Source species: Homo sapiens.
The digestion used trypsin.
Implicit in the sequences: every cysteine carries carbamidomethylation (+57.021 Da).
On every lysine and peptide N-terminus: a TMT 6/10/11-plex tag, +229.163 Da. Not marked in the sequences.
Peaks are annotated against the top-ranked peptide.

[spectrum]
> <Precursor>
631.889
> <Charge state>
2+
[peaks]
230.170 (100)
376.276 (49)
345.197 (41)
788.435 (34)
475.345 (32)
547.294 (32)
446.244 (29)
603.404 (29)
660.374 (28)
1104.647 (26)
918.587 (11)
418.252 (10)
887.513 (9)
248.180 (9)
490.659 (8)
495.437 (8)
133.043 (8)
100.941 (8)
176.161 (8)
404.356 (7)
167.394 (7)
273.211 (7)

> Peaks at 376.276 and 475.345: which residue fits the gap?
The gap is 99.069, which matches valine (V), residue mass 99.068.

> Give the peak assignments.
376.276 y1 +K, 475.345 y2 +V, 603.404 y3 +Q, 918.587 y6 +TTL, 345.197 b1 +D, 446.244 b2 +T, 547.294 b3 +T, 660.374 b4 +L, 788.435 b5 +Q, 887.513 b6 +V, 418.252 a2, 230.170 whole tag

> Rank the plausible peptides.
DTTLQVK [high]

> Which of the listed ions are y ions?
y1, y2, y3 and y6.